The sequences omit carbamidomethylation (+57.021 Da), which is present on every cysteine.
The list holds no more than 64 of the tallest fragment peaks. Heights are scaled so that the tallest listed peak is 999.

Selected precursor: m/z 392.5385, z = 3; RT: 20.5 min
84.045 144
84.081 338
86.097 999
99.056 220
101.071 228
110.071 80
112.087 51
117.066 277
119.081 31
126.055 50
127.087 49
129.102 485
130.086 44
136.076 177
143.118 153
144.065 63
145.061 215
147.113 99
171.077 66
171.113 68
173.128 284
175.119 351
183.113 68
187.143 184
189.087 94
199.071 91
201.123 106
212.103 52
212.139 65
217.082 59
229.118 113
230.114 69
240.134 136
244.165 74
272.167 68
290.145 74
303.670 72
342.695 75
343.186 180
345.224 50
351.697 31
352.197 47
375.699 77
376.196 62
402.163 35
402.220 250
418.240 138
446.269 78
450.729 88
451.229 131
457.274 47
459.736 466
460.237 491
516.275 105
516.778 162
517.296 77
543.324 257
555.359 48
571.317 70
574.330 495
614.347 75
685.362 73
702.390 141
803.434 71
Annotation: 175.119 is y1 +R | 290.145 is y2 +D | 418.240 is y3 +K | 574.330 is y5 +GV | 702.390 is y6 +Q | 351.697 is y6^2+ | 803.434 is y7 +T | 402.220 is y7^2+ | 459.736 is y8^2+ +D | 516.275 is y9^2+ +L | 145.061 is b2 +GS | 685.362 is y6-NH3 | 342.695 is y6-H2O^2+ | 343.186 is y6-NH3^2+ | 450.729 is y8-H2O^2+ | 240.134 is b3-H2O | 117.066 is a2 | 173.128 is internal SL-CO | 183.113 is internal SL-H2O | 189.087 is internal DT-CO | 199.071 is internal DT-H2O | 201.123 is internal SL | 212.103 is internal TQ-H2O | 217.082 is internal DT | 229.118 is internal LD | 230.114 is internal TQ | 402.163 is internal DTQG | 84.045 is Imm-Q-NH3 | 84.081 is Imm-K-NH3 | 86.097 is Imm-L/I | 101.071 is Imm-Q | 112.087 is Imm-R-NH3 | 460.237 is y8^2+ iso1
Interpretation: GSLDTQGVKDR
P(correct): 99%
Mods: none
Chemical formula: C47H82N16O19
Explained intensity: 66%
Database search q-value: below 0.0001
Protein match: Small ribosomal subunit protein uS12 (rpsL, A0A081V0Z1)
Measured neutral mass: 1174.594 Da
Residues whose order the peaks leave open: G1-S2, G7-V8

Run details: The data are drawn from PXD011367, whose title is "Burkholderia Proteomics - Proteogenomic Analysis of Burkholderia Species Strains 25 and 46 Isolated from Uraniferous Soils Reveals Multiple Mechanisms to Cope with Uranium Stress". Species: Burkholderia sp. H5.7(2011). Sample details: strain: SRS-46; genome: SAMN08567954; material: cells; treatment: uranyl nitrate; dose: 1000 µM uranium; time: 1 day; medium: 4 M medium with 0.04% yeast extract. Protease for the digest: trypsin. Data acquired on Q Exactive.